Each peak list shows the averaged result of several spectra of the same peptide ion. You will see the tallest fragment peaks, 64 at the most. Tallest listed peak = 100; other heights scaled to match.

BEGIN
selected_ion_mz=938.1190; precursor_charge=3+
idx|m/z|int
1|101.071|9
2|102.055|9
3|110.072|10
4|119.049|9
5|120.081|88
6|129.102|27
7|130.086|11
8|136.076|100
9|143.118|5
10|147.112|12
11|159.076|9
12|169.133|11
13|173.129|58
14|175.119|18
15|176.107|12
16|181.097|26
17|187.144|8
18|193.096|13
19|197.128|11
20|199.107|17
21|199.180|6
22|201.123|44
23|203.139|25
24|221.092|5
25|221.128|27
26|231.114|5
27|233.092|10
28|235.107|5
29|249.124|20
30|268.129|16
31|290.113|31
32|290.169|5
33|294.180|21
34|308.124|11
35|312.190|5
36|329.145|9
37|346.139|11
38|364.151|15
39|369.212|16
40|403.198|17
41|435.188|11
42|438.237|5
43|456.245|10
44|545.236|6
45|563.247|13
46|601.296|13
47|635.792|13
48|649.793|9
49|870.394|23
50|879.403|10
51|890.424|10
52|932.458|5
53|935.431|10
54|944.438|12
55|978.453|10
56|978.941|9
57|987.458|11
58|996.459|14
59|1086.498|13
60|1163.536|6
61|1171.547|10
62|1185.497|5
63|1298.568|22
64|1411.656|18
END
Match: FTDAQGNQHEGIITSGTFSPTLGYSIA, probability 0.90
Modifications: none
Formula: C124H186N32O43
Calculated monoisotopic mass: 2811.3352 Da
Explained intensity: 72%
Bonds covered: 11 of 26
Protein: Aminomethyltransferase (gcvT, P27248)
Location: 300-326
Ions assigned: immonium Q (101.071), immonium E (102.055), immonium H (110.072), immonium F (120.081), immonium Y (136.076), internal-GT (159.076), internal-SI-28 (173.129), internal-PT-18 (181.097), internal-GY-28 (193.096), internal-PT (199.107), internal-SI (201.123), y2 (203.139), internal-GY (221.092), a2 (221.128), b2-18 (231.114), internal-FS (235.107), b2 (249.124), internal-GYS-18 (290.113), y3 (290.169), internal-PTL-18 (294.180), internal-GYS (308.124), internal-PTL (312.190), b3-18 (346.139), b3 (364.151), internal-PTLG (369.212), b4 (435.188), b5-18 (545.236), b5 (563.247), b12(2+) (649.793), b17(2+) (879.403), b18-17(2+) (944.438), b19-18(2+) (987.458), b19(2+) (996.459), b21-18(2+) (1086.498), b23-18(2+) (1171.547), b11 (1185.497), b12 (1298.568), b13 (1411.656)

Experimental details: Derived from Escherichia coli. Fragmentation was done with HCD.